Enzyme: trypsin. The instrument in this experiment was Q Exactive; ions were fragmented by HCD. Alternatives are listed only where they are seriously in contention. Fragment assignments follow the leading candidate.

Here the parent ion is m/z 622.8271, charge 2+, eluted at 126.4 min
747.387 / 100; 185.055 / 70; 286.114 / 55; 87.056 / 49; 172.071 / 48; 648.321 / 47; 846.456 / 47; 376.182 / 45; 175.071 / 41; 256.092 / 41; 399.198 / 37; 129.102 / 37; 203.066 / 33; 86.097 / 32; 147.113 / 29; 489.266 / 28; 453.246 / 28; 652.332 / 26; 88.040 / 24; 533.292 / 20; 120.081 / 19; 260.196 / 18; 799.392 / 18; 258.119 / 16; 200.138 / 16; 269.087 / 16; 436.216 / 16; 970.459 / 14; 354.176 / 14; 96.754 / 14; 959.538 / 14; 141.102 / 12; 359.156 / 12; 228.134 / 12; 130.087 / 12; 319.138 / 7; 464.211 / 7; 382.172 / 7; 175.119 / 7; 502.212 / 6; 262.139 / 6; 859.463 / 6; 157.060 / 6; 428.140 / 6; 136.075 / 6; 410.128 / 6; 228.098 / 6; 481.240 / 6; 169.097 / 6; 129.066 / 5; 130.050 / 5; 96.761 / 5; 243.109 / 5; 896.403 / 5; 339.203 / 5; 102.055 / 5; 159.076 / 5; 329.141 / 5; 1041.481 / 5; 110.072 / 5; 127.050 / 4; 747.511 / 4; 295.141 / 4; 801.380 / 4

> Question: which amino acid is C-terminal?
K (lysine).

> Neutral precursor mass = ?
1243.640 Da [(m/z − 1.00728) × 2].

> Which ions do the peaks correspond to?
86.097 -> L/I immonium; 87.056 -> a1; 102.055 -> E immonium; 129.102 -> y1-H2O; 130.087 -> y1-NH3; 147.113 -> y1; 172.071 -> b2; 200.138 -> int NL-CO; 228.134 -> int NL; 258.119 -> a3; 260.196 -> y2; 269.087 -> b3-NH3; 286.114 -> b3; 359.156 -> int VN(+0.98)GS; 382.172 -> b4-NH3; 399.198 -> b4; 481.240 -> b5-NH3; 533.292 -> y5; 648.321 -> y6; 747.387 -> y7; 846.456 -> y8; 959.538 -> y9

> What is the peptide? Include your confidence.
{"NGNLVVN(+0.98)GSEIK": "very strong"}